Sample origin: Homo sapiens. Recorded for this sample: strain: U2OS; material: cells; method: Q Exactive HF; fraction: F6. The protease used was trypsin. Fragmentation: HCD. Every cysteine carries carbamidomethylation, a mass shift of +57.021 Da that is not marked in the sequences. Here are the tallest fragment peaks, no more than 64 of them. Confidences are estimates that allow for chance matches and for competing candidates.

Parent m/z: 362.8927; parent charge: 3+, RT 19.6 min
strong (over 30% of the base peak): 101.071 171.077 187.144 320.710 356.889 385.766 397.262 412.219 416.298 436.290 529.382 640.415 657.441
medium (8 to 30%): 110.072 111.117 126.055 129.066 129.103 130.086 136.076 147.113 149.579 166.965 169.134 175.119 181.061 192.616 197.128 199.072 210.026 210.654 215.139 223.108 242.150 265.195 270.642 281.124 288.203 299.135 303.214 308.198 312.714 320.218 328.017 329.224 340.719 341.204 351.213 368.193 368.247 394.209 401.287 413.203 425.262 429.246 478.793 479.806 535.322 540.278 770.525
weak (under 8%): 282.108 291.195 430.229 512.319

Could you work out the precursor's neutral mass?
The value is 1085.656 Da, the product of (m/z − 1.00728) and 3.

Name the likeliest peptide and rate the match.
QSTLQLLRK, 99%

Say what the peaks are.
m/z 101.071: a1+
m/z 129.103: y1-H2O+
m/z 130.086: y1-NH3+
m/z 147.113: y1+
m/z 187.144: TL-CO internal
m/z 197.128: TL-H2O internal
m/z 199.072: b2-NH3+
m/z 215.139: TL internal
m/z 242.150: LQ internal
m/z 265.195: y4++
m/z 291.195: y7+++
m/z 299.135: b3-H2O+
m/z 303.214: y2+
m/z 320.710: y5-NH3++
m/z 329.224: y5++
m/z 356.889: p-H2O+++
m/z 385.766: y6++
m/z 412.219: b4-H2O+
m/z 413.203: b4-NH3+
m/z 416.298: y3+
m/z 430.229: b4+
m/z 436.290: y7++
m/z 479.806: y8++
m/z 529.382: y4+
m/z 540.278: b5-H2O+
m/z 640.415: y5-NH3+
m/z 657.441: y5+
m/z 770.525: y6+